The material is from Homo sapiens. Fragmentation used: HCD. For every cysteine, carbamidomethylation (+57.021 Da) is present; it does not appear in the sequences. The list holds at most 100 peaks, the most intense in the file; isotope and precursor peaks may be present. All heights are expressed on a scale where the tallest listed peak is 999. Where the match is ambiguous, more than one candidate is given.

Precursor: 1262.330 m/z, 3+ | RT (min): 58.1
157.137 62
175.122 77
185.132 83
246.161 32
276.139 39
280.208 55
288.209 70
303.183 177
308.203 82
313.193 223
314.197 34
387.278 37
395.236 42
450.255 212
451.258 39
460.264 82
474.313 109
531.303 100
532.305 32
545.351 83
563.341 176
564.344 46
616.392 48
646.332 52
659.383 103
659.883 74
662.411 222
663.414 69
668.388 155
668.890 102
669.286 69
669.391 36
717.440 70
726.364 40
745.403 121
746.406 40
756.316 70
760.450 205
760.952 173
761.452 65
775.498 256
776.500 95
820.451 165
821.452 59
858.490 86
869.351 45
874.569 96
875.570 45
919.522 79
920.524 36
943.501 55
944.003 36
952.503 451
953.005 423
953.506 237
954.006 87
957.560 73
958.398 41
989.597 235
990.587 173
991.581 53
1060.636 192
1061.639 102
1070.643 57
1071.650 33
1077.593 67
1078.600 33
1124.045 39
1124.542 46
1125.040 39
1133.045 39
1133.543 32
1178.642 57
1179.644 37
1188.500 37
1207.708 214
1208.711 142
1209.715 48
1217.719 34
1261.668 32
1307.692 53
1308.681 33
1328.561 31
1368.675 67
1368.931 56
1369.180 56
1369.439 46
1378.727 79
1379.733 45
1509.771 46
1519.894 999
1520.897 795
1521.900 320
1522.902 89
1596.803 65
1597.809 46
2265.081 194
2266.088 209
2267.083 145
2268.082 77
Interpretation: PM[Oxidation]GKGVVPDNHPYCVGAARSRALQFADVIVLFGAR (90%)
Mods: oxidation on M2
Molecular formula: C168H266N50O46S2
Calculated mass: 3783.9454 Da
Explained intensity: 53%
Bond coverage: 13 of 34
Residues the ladder does not order: P1-R21, A22-L23
Peak assignments:
175.122  y1+
246.161  y2+
276.139  internal-FGA
303.183  y3+
313.193  internal-ALQ
314.197  internal-ALQ 13C
450.255  y4+
451.258  y4+ 13C
460.264  internal-ALQF
563.341  y5+
564.344  y5+ 13C
659.383  y12-H2O++
659.883  y12-H2O++ 13C
662.411  y6+
663.414  y6+ 13C
668.388  y12++
668.890  y12++ 13C
669.391  y12++ 13C2
760.450  y14++
760.952  y14++ 13C
761.452  y14++ 13C2
775.498  y7+
776.500  y7+ 13C
874.569  y8+
875.570  y8+ 13C
989.597  y9+
1060.636  y10+
1061.639  y10+ 13C
1207.708  y11+
1208.711  y11+ 13C
1209.715  y11+ 13C2
1519.894  y14+
1520.897  y14+ 13C
1521.900  y14+ 13C2
1522.902  y14+ 13C3